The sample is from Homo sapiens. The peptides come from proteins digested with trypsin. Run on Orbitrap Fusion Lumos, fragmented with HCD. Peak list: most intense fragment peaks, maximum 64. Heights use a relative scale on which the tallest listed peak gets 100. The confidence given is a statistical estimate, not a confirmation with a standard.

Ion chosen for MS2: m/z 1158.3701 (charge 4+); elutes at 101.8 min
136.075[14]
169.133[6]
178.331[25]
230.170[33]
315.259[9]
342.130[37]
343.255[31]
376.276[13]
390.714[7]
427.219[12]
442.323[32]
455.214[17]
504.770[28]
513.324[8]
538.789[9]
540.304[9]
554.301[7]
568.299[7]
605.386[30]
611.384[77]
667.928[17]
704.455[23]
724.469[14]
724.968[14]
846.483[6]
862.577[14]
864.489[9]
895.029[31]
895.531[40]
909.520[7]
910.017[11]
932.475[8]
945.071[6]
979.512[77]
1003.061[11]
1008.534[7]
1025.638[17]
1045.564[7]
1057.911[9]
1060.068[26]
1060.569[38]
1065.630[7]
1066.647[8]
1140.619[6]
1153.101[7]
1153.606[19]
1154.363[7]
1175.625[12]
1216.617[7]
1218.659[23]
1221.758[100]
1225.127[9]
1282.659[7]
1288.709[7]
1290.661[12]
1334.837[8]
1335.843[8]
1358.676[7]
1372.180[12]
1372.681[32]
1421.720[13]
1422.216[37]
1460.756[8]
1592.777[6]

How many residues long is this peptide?
The peptide is 32 residues long.

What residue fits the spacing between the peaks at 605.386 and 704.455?
Subtraction gives 99.069, which matches the residue mass of valine (V) (99.068).

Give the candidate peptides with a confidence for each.
[TMT6plex]-LVYVC[Carbamidomethyl]DPVLGDK[TMT6plex]WDGEGSMYVPEDLLPVYK[TMT6plex]EK[TMT6plex] (99%)

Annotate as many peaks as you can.
- 376.28: y1
- 862.58: y3
- 1025.64: y4
- 513.32: y4^2
- 1221.76: y6
- 611.38: y6^2
- 1334.84: y7
- 667.93: y7^2
- 724.47: y8^2
- 895.03: y11^2
- 343.26: b1
- 442.32: b2
- 605.39: b3
- 704.46: b4
- 864.49: b5
- 979.51: b6
- 1175.63: b8
- 1288.71: b9
- 1460.76: b11
- 909.52: b12^2
- 1060.07: b14^2
- 1153.10: b16^2
- 1225.13: b18^2
- 1372.18: b20^2
- 1421.72: b21^2
- 846.48: b5-H2O
- 1216.62: b18-NH3^2
- 315.26: a1
- 342.13: internal PED
- 455.21: internal PEDL
- 568.30: internal PEDLL
- 136.08: Imm-Y
- 230.17: cleaved tag
- 724.97: y8^2 13C
- 895.53: y11^2 13C
- 910.02: b12^2 13C
- 1060.57: b14^2 13C
- 1153.61: b16^2 13C
- 1335.84: y7 13C
- 1372.68: b20^2 13C
- 1422.22: b21^2 13C

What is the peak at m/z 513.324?
m/z 513.324 is identified as y4^2, representing the last 4 residues (YKEK), charge 2+.